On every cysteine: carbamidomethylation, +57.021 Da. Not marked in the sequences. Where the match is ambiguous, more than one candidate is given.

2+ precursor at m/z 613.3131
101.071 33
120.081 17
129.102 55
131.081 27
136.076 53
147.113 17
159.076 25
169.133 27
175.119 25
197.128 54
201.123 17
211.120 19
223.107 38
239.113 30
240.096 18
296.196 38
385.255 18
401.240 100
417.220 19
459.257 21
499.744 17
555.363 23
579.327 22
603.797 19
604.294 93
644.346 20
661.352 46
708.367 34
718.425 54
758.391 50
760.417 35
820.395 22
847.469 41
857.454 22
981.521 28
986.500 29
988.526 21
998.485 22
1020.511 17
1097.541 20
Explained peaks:
mz,ion
175.119,y1
385.255,y3
555.363,y5
718.425,y6
847.469,y7
101.071,a2
136.076,imm. Y
Proposed peptide: GASYEYAVLPR [0.99]
PTMs: none | Theoretical neutral mass: 1224.6139 Da | Error: -1.8 ppm | Explained intensity: 19% | Bonds covered: 5 of 10 | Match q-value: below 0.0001
Probable co-eluting peptide: LKDTPTPVEVVTANDIK, 3+, precursor 614.01. Ions: y1 147.113, y6 661.352, y7 760.417, b9 981.521, y9 988.526

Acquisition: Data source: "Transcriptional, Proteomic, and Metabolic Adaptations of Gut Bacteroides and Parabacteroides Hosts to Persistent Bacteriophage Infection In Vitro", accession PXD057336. For digestion, trypsin was used. The fragmentation method was HCD, and the measurements were made on Orbitrap Exploris 480.